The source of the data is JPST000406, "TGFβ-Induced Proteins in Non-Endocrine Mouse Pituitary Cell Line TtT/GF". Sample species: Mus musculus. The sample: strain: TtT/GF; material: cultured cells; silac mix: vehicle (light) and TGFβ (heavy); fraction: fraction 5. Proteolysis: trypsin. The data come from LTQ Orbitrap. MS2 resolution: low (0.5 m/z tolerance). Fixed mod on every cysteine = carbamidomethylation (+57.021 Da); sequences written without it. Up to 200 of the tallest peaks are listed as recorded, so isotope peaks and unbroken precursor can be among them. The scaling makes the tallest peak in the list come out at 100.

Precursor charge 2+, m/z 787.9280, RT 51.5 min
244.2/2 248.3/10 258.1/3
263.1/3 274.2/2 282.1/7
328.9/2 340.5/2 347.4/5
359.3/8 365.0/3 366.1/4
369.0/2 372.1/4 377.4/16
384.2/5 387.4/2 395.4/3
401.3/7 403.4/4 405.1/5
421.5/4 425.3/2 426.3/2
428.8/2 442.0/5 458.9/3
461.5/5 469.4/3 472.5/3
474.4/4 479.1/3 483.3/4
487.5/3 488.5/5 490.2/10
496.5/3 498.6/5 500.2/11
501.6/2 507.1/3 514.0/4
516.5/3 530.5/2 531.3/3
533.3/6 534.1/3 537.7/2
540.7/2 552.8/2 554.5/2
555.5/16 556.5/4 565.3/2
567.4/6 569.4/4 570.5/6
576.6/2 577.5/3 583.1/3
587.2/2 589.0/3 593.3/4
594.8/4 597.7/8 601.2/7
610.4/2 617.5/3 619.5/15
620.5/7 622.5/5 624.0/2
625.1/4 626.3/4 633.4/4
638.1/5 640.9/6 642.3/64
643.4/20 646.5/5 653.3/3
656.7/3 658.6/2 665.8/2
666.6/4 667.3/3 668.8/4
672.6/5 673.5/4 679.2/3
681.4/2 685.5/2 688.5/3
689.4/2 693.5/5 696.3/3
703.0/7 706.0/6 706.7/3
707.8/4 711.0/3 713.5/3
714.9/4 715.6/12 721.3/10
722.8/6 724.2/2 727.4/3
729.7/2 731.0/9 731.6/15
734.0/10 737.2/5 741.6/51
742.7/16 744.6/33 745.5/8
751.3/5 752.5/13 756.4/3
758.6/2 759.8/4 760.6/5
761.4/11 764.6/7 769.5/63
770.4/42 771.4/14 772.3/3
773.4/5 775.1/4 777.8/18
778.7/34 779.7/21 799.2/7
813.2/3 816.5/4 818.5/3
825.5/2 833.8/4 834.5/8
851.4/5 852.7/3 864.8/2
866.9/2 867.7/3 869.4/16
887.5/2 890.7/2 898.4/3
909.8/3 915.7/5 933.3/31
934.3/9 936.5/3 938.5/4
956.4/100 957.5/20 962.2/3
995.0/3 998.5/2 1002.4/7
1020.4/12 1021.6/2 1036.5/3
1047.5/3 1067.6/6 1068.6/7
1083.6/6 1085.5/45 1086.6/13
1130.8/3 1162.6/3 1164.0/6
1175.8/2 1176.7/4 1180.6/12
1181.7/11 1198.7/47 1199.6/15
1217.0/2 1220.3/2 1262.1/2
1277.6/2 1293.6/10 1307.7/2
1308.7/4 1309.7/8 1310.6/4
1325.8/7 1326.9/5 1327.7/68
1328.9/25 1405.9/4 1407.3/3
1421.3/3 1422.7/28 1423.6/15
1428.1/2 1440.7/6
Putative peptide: LK[+6.0201]ELESQVSCLEK[+6.0201] (very strong)
Modifications: a heavy SILAC label on K2 and a heavy SILAC label on K13; Formula: C54[13C]12H115N17O24S; Calculated monoisotopic mass: 1573.8424 Da; Matched intensity: 49%; Backbone bonds with an ion: 12 of 12; From protein: Ribosome-binding protein 1 (Rrbp1, Q99PL5); Location: 1189-1201; Order taken from the database: none
Fragment annotation:
248.3	b2
282.1	y2
359.3	b3-H2O
377.4	b3
395.4	y3
490.2	b4
555.5	y4
556.5	y4 M+1
619.5	b5
620.5	b5 M+1
642.3	y5
643.4	y5 M+1
688.5	b6-H2O
731.6	y12++
741.6	y6
742.7	y6 M+1
778.7	precursor-H2O++
816.5	b7-H2O
834.5	b7
869.4	y7
933.3	b8
934.3	b8 M+1
956.4	y8
957.5	y8 M+1
1020.4	b9
1021.6	b9 M+1
1067.6	y9-H2O
1085.5	y9
1086.6	y9 M+1
1162.6	b10-H2O
1180.6	b10
1198.7	y10
1199.6	y10 M+1
1293.6	b11
1327.7	y11
1328.9	y11 M+1
1422.7	b12
1423.6	b12 M+1